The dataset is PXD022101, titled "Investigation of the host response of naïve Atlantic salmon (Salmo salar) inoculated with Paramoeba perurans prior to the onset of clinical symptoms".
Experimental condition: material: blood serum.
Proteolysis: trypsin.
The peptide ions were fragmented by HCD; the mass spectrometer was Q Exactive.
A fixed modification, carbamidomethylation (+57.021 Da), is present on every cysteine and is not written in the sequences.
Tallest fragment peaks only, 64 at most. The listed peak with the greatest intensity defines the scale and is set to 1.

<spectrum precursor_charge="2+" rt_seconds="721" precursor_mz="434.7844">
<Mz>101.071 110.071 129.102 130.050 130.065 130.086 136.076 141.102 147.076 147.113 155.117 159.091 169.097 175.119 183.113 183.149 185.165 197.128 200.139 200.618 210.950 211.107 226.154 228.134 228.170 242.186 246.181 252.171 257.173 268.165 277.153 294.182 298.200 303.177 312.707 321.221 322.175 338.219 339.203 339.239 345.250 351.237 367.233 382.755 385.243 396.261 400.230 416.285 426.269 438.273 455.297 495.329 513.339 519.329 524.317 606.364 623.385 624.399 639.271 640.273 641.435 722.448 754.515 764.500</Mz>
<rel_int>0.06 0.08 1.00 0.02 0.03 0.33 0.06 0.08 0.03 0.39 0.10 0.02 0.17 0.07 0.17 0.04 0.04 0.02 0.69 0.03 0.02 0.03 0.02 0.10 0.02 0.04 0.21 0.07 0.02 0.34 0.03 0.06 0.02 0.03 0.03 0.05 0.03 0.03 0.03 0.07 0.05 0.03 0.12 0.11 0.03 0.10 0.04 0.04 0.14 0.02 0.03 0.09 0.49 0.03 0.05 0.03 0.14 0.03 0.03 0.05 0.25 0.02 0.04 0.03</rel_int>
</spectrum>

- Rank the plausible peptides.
  NLKPAVVK 0.99

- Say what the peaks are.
  129.102 is y1-H2O; 130.086 is y1-NH3; 141.102 is internal PA-CO; 147.113 is y1; 169.097 is internal PA; 200.139 is a2; 211.107 is b2-NH3; 226.154 is internal KP; 228.134 is b2; 228.170 is y2-H2O; 242.186 is internal LK; 246.181 is y2; 257.173 is y5++; 268.165 is internal PAV; 312.707 is y6-NH3++; 321.221 is y6++; 338.219 is b3-H2O; 339.203 is b3-NH3; 339.239 is internal LKP; 345.250 is y3; 367.233 is internal PAVV; 396.261 is internal KPAV; 416.285 is y4; 426.269 is p-NH3++; 513.339 is y5; 524.317 is b5; 606.364 is b6-NH3; 623.385 is b6; 641.435 is y6; 722.448 is b7; 754.515 is y7

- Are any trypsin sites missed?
  No site was missed.

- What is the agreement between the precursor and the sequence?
  Taking 434.7844 as the calculated m/z, the error equals +0.1 ppm.

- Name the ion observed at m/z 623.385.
  m/z: 623.385 | Ion: b6 | Description: the first 6 residues (NLKPAV), charge 1+